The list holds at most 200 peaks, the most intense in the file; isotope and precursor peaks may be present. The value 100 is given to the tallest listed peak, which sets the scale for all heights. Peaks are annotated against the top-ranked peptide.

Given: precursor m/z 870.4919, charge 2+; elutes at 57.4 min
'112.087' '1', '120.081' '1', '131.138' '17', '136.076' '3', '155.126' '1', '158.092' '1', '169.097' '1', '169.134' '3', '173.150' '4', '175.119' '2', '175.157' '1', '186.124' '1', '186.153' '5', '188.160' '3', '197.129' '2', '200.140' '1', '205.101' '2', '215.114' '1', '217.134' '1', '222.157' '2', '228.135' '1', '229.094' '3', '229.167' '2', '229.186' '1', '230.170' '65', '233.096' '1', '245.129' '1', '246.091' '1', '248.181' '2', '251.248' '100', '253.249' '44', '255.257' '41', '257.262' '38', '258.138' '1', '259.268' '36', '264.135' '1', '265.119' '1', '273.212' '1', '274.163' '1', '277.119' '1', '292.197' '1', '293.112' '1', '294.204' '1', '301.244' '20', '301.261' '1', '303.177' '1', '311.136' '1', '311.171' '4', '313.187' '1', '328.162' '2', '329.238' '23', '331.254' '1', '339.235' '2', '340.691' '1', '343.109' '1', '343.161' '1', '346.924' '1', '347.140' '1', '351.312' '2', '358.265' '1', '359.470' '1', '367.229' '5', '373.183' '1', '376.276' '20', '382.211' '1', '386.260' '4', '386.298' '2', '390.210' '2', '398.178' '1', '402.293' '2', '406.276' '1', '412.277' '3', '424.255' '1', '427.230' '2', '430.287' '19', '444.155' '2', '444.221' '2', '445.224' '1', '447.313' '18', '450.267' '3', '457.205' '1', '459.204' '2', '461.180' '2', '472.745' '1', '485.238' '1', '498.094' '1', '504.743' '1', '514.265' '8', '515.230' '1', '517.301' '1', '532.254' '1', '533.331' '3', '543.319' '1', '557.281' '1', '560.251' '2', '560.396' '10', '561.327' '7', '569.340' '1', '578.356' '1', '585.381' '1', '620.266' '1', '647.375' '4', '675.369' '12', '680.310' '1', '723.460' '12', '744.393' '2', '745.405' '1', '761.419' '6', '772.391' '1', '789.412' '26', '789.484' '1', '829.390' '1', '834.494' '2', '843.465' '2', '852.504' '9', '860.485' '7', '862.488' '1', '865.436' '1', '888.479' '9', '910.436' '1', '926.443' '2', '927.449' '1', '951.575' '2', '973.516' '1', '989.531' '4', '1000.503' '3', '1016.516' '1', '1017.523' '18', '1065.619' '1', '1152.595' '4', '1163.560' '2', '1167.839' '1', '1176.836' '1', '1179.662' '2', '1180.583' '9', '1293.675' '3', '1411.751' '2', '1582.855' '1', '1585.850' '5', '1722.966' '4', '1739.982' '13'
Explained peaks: 131.138 (tag reporter); 136.076 (Imm-Y); 230.170 (intact tag); 301.244 (a1); 328.162 (internal NNV); 329.238 (b1); 343.161 (internal NVE); 347.140 (internal TMN); 358.265 (y1-H2O); 376.276 (y1); 402.293 (a2); 412.277 (b2-H2O); 430.287 (b2); 447.313 (y2); 457.205 (internal NNVE); 459.204 (internal MNNV); 461.180 (internal TMNN); 533.331 (a3); 543.319 (b3-H2O); 560.396 (y3); 561.327 (b3); 647.375 (a4); 675.369 (b4); 723.460 (y4); 761.419 (a5); 772.391 (b5-NH3); 789.412 (b5); 834.494 (y5-H2O); 852.504 (y5); 860.485 (a6); 888.479 (b6); 951.575 (y6); 989.531 (a7); 1000.503 (b7-NH3); 1017.523 (b7); 1065.619 (y7); 1152.595 (a8); 1163.560 (b8-NH3); 1179.662 (y8); 1180.583 (b8); 1293.675 (b9); 1411.751 (y10); 1739.982 (precursor)
Leading candidate: (tmt)-VTMNNVEYLAK(tmt)
Confidence in the match: 99%
Mods: a TMT 6/10/11-plex tag on the N-terminus and a TMT 6/10/11-plex tag on K11; Molecular formula: C72[13C]8H132N16[15N]2O22S; Precursor error: -0.1 ppm; Explained intensity: 48%; Bond coverage: 10 of 10; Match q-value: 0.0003; Source protein: Water stress and hypersensitive response domain-containing protein (KIW84_045346, A0A9D5AWM0); Residues: 34-44; Protein's organism: Pisum sativum; Observed mass: 1738.969 Da; Stretches of unproven order: none

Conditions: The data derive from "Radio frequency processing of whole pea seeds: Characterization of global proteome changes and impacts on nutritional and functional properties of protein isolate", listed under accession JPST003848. The sample material stems from Lathyrus oleraceus subsp. oleraceus. The sample: material: seed protein isolate. Enzymatic digestion was performed using trypsin. The instrument in this experiment was Q Exactive.